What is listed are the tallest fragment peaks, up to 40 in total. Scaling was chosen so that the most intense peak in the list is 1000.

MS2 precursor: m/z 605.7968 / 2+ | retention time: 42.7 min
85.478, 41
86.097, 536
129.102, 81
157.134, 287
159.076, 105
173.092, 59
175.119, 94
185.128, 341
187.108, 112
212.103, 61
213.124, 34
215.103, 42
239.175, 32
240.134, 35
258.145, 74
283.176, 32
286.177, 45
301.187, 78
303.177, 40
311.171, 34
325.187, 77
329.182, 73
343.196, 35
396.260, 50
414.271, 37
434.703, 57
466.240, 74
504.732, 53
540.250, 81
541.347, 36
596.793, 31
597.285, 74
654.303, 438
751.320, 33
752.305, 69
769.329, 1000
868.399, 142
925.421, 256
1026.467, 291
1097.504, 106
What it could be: {"IATGVN[Deamidated]GMYQR": "99%"}
Monoisotopic mass: 1209.5812 Da
Precursor mass error: -1.8 ppm
Bond coverage: 10 of 10
From protein: TonB-dependent receptor (PBR_1563, D8DTX7)
Location: 410-420
Neutral mass: 1209.579 Da
Order not shown by the fragments: none
Identified fragments: imm L/I = 86.097 | a2 = 157.134 | internal-TG = 159.076 | internal-AT = 173.092 | y1 = 175.119 | b2 = 185.128 | internal-VN[Deamidated]-CO = 187.108 | internal-VN[Deamidated] = 215.103 | internal-TGV-H2O = 240.134 | internal-TGV = 258.145 | b3 = 286.177 | y2 = 303.177 | b4-H2O = 325.187 | internal-ATGV = 329.182 | b4 = 343.196 | y7²⁺ = 434.703 | y3 = 466.240 | y9-H2O²⁺ = 504.732 | y10-H2O²⁺ = 540.250 | precursor-H2O²⁺ = 596.793 | y4 = 597.285 | y5 = 654.303 | y6-NH3 = 752.305 | y6 = 769.329 | y7 = 868.399 | y8 = 925.421 | y9 = 1026.467 | y10 = 1097.504

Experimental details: Taxonomy: Segatella baroniae B14. Conditions of this sample: strain: B14; material: cells; medium: M2-B. The digestion used trypsin. Instrument and fragmentation method: Q Exactive HF, HCD.